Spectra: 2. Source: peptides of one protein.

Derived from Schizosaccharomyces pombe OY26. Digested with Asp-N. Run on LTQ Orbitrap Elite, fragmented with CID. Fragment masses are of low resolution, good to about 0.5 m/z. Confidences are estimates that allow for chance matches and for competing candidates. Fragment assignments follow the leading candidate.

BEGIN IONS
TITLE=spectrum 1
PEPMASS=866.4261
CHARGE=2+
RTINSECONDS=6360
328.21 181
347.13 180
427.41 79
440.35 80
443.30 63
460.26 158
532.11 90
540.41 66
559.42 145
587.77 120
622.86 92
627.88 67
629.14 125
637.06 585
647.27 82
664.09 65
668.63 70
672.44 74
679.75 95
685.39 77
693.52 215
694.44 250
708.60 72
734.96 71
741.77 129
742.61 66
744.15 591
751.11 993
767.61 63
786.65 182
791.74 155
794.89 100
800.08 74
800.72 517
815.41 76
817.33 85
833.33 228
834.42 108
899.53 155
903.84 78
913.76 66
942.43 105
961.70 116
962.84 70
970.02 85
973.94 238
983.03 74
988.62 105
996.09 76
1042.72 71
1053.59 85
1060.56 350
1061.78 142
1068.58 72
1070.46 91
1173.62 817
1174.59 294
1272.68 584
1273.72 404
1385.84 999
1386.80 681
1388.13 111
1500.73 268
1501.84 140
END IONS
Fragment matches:
347.13	y3
443.30	y4-NH3
460.26	y4
532.11	b5
559.42	y5
629.14	b6-H2O
637.06	b11++
647.27	b6
672.44	y6
693.52	b12++
751.11	b13++
800.08	y14-H2O++
800.72	b14++
815.41	b7-H2O
833.33	b7
834.42	b7 isotope
899.53	y8
1060.56	b9
1068.58	y9-NH3
1173.62	b10
1174.59	b10 isotope
1272.68	b11
1273.72	b11 isotope
1385.84	b12
1386.80	b12 isotope
1500.73	b13
1501.84	b13 isotope
Candidate peptides:
- DEGETDWKVIVIDVN (0.99)

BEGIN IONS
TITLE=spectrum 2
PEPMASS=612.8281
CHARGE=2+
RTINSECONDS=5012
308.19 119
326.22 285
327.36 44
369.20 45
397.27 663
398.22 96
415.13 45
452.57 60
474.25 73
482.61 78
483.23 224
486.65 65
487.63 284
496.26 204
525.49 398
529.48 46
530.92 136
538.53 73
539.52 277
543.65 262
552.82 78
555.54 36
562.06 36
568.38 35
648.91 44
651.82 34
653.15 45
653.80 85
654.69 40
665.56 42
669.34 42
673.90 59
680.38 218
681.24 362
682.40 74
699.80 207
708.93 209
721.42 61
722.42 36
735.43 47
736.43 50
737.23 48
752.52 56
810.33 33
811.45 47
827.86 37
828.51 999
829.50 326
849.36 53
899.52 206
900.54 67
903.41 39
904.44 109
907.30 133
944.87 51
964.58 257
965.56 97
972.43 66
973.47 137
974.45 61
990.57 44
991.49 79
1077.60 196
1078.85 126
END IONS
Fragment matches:
308.19	b3-H2O
326.22	b3
369.20	a4
397.27	b4
398.22	b4 isotope
539.52	b10++
735.43	b7
811.45	y7-NH3
828.51	y7
829.50	y7 isotope
899.52	y8
900.54	y8 isotope
964.58	b9
965.56	b9 isotope
1077.60	b10
Candidate peptides:
- DPLAPKLNDIE (0.99)

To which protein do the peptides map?
Inorganic pyrophosphatase (ppa1, P19117).

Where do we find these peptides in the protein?
DEGETDWKVIVIDVN (149-163), DPLAPKLNDIE (164-174).

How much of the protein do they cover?
The sequence coverage is 26 of 289 residues, equal to 9%.